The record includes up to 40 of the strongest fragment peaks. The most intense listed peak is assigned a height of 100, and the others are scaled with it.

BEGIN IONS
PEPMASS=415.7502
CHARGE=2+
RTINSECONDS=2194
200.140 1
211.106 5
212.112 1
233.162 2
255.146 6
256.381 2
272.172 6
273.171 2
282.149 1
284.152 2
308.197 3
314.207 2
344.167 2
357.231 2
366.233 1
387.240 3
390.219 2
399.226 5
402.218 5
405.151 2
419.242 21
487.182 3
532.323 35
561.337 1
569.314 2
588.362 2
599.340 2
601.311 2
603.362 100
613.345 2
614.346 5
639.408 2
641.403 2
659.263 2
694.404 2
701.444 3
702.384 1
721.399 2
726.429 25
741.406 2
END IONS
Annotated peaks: a2 200.14; b2-17 211.11; b2-17 isotope 212.11; y2-17 255.15; y2 272.17; b3-17 282.15; y3-17 402.22; y3 419.24; y4 532.32; y5 603.36
Likeliest peptide: NLALFPR
Conf.: near certain, 99%
Molecular formula: C39H63N11O9
Calculated monoisotopic mass: 829.4810 Da
Precursor error: +5.8 ppm
Explained intensity: 68%
Bond coverage: 4 of 6
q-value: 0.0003
Order taken from the database: N1-L2, P6-R7

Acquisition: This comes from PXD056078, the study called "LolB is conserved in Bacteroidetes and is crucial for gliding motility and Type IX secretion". Sample: Flavobacterium johnsoniae. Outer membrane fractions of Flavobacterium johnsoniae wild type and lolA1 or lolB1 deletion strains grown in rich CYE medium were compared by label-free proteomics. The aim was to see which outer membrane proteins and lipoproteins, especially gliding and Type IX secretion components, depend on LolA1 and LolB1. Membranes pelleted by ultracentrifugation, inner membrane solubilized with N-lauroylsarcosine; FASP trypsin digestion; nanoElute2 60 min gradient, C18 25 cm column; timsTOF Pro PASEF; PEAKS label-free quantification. enzyme=trypsin. Instrument = timsTOF Pro.